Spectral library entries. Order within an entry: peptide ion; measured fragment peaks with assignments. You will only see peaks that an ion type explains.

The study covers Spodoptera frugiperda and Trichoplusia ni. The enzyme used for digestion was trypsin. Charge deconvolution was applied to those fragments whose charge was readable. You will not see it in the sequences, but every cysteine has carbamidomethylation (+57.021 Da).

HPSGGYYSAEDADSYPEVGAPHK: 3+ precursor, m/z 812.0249
110.07 37 H immonium
129.10 18 y1-H2O
130.09 9 y1-NH3
136.08 81 Y immonium
147.11 29 y1
228.13 45 internal VGA
235.12 58 b2
284.17 10 y2
316.11 8 internal AED
363.21 11 y3-H2O
381.22 58 y3
454.23 6 internal PEVGA
509.28 20 y5
599.26 15 b6
608.35 23 y6
737.40 9 y7
762.32 19 b7
816.44 6 y8-H2O
831.34 32 b8-H2O
834.45 100 y8
849.35 9 b8
902.38 16 b9-H2O
920.39 19 b9
997.51 8 y9
1049.44 14 b10
1084.54 11 y10
1146.45 5 b11-H2O
1164.46 8 b11
1199.57 8 y11
Estimated confidence: very high, 99%